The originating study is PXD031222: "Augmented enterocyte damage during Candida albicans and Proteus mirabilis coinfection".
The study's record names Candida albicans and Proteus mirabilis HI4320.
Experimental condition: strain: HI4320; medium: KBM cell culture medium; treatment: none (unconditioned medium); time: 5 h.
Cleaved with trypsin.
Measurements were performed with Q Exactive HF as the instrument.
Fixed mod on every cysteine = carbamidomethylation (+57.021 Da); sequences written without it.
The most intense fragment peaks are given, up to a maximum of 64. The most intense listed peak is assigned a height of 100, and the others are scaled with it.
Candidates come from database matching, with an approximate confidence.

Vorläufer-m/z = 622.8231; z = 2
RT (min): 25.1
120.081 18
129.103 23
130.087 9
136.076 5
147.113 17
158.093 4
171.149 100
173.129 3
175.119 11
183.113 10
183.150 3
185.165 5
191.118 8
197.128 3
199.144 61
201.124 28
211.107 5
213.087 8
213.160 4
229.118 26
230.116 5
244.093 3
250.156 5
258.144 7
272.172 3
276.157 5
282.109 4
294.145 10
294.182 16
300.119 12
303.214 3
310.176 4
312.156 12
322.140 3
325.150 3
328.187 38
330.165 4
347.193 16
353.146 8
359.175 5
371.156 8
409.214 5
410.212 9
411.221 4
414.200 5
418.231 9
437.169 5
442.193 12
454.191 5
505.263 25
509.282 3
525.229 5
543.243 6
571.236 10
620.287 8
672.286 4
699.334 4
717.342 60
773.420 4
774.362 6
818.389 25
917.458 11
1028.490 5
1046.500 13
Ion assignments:
y1	147.113
y2	276.157
y3	347.193
y4	418.231
y5	505.263
y6	620.287
y7	717.342
y7 2+	359.175
y8	818.389
y9	917.458
y10	1046.500
b2	199.144
b3	328.187
y1-H2O	129.103
y1-NH3	130.087
y2-H2O	258.144
y3-NH3	330.165
y7-H2O	699.334
y10-H2O	1028.490
b3-H2O	310.176
a2	171.149
int(VT-CO)	173.129
int(VT-H2O)	183.113
int(VT)	201.124
int(VE-H2O)	211.107
int(PD)	213.087
int(VE)	229.118
int(SAA)	230.116
int(PDS-H2O)	282.109
int(PDS)	300.119
int(PDSA)	371.156
int(PDSAA)	442.193
int(PDSAAE)	571.236
Matches:
  VVEVTPDSAAEK: 99%
Elemental formula: C53H89N13O21
Precursor mass error: +1.6 ppm
Matched intensity: 75%
Backbone bonds with an ion: 10 of 11
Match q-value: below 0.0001
Source protein: Zinc metalloprotease (ecfE, B4F263)
Residues the ladder does not order: none